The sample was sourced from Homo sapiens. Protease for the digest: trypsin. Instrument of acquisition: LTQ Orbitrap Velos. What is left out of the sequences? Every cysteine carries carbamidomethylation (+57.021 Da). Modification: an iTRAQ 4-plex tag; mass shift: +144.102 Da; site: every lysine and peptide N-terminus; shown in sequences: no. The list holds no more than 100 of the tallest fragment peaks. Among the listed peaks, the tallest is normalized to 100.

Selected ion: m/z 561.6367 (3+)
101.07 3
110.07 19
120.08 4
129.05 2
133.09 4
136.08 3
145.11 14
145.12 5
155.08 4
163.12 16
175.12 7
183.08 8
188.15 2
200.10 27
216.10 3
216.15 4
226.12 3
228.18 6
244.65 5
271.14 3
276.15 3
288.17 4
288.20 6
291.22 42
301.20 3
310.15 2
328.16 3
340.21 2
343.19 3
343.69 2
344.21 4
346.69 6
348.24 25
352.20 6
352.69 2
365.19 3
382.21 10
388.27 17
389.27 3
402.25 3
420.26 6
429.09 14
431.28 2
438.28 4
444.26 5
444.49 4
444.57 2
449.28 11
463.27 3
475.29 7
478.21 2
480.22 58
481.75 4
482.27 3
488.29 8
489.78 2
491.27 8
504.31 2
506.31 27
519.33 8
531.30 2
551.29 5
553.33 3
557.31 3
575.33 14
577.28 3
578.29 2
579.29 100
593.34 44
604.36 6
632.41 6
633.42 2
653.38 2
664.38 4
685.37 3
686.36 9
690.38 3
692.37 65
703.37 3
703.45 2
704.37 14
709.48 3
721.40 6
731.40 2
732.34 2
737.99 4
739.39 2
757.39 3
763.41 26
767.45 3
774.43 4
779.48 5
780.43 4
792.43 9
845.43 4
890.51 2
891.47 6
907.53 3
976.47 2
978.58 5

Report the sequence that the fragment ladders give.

For precursor m/z 561.6367 and charge 3+: neutral mass 1681.888 Da.

Starting from water plus a proton (19.018), the y series reads from the C-terminus:
y1 291.22: +272.20 = K(+144.10)
y2 348.24: +57.02 = G
y3 449.28: +101.04 = T
y4 506.31: +57.03 = G
y5 593.34: +87.03 = S
y6 721.40: +128.06 = Q
y7 792.43: +71.03 = A
Delta mass, final y ion to intact peptide (MH+): 890.47 = residues left unassigned

For the b series, read from the N-terminus and start from a proton (1.007):
b2 365.19: +364.18 = perhaps G + Y, after taking off the terminal +144.10 (order unknown)
b3 480.22: +115.03 = D
b4 579.29: +99.07 = V
b5 692.37: +113.08 = L/I
b6 763.41: +71.04 = A
b7 891.47: +128.06 = Q

These singly charged ions give only part of the sequence: [364.18 Da]DVLAQAQSGTGK. Read L as L or I.

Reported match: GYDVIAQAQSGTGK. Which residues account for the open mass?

The gap of 364.18 is [iTRAQ4plex]-GY, calculated 364.187.
Calculated mass 1681.888 Da; observed 1681.888 Da.

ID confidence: 0.99
Labelled peaks: 291.22: y1, 348.24: y2, 449.28: y3, 506.31: y4, 593.34: y5, 721.40: y6, 792.43: y7, 365.19: b2, 480.22: b3, 579.29: b4, 692.37: b5, 763.41: b6, 891.47: b7, 431.28: y3-H2O, 488.29: y4-H2O, 244.65: y4-H2O^2, 575.33: y5-H2O, 288.17: y5-H2O^2, 704.37: y6-NH3, 352.20: y6-H2O^2, 352.69: y6-NH3^2, 774.43: y7-H2O, 551.29: a4, 664.38: a5, 200.10: internal AQ, 216.10: internal QS, 271.14: internal AQA, 328.16: internal QAQ, 101.07: Q immonium, 136.08: Y immonium, 145.11: tag ion